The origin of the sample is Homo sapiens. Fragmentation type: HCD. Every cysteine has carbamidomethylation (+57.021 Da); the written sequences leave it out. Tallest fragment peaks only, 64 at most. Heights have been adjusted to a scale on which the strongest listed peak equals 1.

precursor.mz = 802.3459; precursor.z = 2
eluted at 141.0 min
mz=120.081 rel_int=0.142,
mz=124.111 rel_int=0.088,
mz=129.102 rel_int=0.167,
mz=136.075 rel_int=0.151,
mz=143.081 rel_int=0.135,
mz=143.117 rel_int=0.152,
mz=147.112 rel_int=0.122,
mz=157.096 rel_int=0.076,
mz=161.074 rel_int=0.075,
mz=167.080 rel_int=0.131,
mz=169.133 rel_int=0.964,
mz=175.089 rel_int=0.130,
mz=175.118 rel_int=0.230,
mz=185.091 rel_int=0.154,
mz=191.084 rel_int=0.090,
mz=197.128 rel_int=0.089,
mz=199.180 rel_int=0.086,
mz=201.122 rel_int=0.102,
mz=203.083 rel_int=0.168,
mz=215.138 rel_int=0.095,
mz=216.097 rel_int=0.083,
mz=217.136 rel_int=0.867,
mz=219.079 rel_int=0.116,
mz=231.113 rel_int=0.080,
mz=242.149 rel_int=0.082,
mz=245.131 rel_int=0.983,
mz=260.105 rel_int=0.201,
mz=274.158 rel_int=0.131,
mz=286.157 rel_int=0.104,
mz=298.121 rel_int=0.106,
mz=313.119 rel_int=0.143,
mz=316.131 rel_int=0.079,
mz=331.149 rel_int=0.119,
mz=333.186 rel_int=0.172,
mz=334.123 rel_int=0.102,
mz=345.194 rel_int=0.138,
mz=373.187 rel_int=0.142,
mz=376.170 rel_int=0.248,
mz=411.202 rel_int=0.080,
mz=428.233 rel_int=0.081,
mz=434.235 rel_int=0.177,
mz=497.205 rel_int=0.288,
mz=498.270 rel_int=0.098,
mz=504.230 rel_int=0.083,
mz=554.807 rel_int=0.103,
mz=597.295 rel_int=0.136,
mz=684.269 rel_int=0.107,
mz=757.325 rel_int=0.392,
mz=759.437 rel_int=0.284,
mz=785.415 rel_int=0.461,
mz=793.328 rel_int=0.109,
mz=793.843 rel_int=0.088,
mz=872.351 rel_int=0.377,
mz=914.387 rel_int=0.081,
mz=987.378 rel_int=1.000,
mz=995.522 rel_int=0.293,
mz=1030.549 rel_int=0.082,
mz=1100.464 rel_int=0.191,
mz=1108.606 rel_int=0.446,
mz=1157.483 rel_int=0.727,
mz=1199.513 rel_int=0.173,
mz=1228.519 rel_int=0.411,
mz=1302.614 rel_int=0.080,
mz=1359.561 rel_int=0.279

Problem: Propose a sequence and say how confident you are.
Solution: {"LMMAGIDDCYTSAR": "99%"}

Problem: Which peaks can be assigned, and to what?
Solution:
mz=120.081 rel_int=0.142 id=?,
mz=124.111 rel_int=0.088 id=?,
mz=129.102 rel_int=0.167 id=?,
mz=136.075 rel_int=0.151 id=Y immonium,
mz=143.081 rel_int=0.135 id=?,
mz=143.117 rel_int=0.152 id=?,
mz=147.112 rel_int=0.122 id=?,
mz=157.096 rel_int=0.076 id=?,
mz=161.074 rel_int=0.075 id=?,
mz=167.080 rel_int=0.131 id=?,
mz=169.133 rel_int=0.964 id=?,
mz=175.089 rel_int=0.130 id=internal-MA-28,
mz=175.118 rel_int=0.230 id=y1,
mz=185.091 rel_int=0.154 id=?,
mz=191.084 rel_int=0.090 id=?,
mz=197.128 rel_int=0.089 id=?,
mz=199.180 rel_int=0.086 id=?,
mz=201.122 rel_int=0.102 id=?,
mz=203.083 rel_int=0.168 id=internal-MA,
mz=215.138 rel_int=0.095 id=?,
mz=216.097 rel_int=0.083 id=?,
mz=217.136 rel_int=0.867 id=a2,
mz=219.079 rel_int=0.116 id=?,
mz=231.113 rel_int=0.080 id=?,
mz=242.149 rel_int=0.082 id=internal-AGI,
mz=245.131 rel_int=0.983 id=b2,
mz=260.105 rel_int=0.201 id=internal-MAG,
mz=274.158 rel_int=0.131 id=?,
mz=286.157 rel_int=0.104 id=?,
mz=298.121 rel_int=0.106 id=?,
mz=313.119 rel_int=0.143 id=?,
mz=316.131 rel_int=0.079 id=?,
mz=331.149 rel_int=0.119 id=?,
mz=333.186 rel_int=0.172 id=y3,
mz=334.123 rel_int=0.102 id=internal-MMA,
mz=345.194 rel_int=0.138 id=?,
mz=373.187 rel_int=0.142 id=internal-MAGI,
mz=376.170 rel_int=0.248 id=b3,
mz=411.202 rel_int=0.080 id=?,
mz=428.233 rel_int=0.081 id=?,
mz=434.235 rel_int=0.177 id=y4,
mz=497.205 rel_int=0.288 id=?,
mz=498.270 rel_int=0.098 id=?,
mz=504.230 rel_int=0.083 id=b5,
mz=554.807 rel_int=0.103 id=?,
mz=597.295 rel_int=0.136 id=y5,
mz=684.269 rel_int=0.107 id=?,
mz=757.325 rel_int=0.392 id=y6,
mz=759.437 rel_int=0.284 id=?,
mz=785.415 rel_int=0.461 id=?,
mz=793.328 rel_int=0.109 id=?,
mz=793.843 rel_int=0.088 id=?,
mz=872.351 rel_int=0.377 id=y7,
mz=914.387 rel_int=0.081 id=?,
mz=987.378 rel_int=1.000 id=y8,
mz=995.522 rel_int=0.293 id=?,
mz=1030.549 rel_int=0.082 id=?,
mz=1100.464 rel_int=0.191 id=y9,
mz=1108.606 rel_int=0.446 id=?,
mz=1157.483 rel_int=0.727 id=y10,
mz=1199.513 rel_int=0.173 id=?,
mz=1228.519 rel_int=0.411 id=y11,
mz=1302.614 rel_int=0.080 id=?,
mz=1359.561 rel_int=0.279 id=y12